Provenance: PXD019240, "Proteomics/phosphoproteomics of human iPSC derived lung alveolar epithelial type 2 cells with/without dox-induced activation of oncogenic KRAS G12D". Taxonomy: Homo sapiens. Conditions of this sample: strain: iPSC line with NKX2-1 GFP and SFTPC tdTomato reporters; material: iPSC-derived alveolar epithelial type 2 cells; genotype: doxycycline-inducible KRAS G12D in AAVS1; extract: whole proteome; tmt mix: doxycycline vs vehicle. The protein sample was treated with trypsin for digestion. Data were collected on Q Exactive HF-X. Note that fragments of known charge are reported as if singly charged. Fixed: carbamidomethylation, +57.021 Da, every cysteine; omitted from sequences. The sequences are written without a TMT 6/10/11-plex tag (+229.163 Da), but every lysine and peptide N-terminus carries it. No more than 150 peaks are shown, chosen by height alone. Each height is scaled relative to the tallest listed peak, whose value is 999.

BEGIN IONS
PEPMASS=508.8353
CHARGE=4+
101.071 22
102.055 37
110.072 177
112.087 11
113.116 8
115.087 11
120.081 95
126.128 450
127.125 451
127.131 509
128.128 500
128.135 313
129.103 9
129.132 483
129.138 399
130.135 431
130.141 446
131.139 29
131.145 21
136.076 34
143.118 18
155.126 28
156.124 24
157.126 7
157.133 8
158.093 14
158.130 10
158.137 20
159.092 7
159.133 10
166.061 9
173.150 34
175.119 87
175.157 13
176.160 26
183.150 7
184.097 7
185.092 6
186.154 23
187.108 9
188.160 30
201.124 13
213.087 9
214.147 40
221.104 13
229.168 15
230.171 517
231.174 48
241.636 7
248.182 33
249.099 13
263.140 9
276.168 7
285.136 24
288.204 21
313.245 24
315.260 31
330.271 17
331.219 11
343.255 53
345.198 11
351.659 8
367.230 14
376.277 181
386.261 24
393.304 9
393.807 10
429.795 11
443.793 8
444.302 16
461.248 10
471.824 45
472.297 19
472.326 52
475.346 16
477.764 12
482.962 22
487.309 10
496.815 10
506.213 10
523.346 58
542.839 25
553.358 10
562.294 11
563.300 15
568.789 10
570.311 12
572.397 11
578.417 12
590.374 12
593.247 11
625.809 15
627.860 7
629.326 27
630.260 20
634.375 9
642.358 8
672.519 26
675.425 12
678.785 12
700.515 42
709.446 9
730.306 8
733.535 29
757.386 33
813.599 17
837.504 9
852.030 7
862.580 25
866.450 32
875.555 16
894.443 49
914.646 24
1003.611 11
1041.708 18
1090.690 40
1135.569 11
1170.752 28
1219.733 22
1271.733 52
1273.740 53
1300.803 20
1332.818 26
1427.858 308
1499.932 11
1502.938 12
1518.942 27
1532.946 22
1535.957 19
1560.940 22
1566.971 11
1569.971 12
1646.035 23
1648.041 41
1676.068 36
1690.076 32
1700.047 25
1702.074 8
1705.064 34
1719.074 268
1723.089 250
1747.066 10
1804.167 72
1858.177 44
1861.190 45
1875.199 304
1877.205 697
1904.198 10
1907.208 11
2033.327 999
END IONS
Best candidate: LKLEVEEKK
Reliability: 90%
Elemental formula: C82[13C]16H170N16[15N]4O24
Share of listed intensity explained: 51%
Peak annotations: 230.171 (cleaved tag), 127.131 (reporter ion), 128.128 (reporter ion), 129.132 (reporter ion), 127.125 (reporter ion), 126.128 (reporter ion), 130.141 (reporter ion), 130.135 (reporter ion), 129.138 (reporter ion), 128.135 (reporter ion), 376.277 (y1), 343.255 (b1), 472.326 (b4 2+ M+1), 231.174 (cleaved tag M+1), 471.824 (b4 2+), 700.515 (b2), 1090.690 (y5), 102.055 (Imm-E), 1690.076 (y8), 315.260 (a1), 131.139 (reporter ion), 733.535 (y2), 1170.752 (b6), 1332.818 (y7), 672.519 (a2), 862.580 (y3), 1219.733 (y6), 131.145 (reporter ion), 1041.708 (b5), 813.599 (b3), 487.309 (y4-H2O 2+)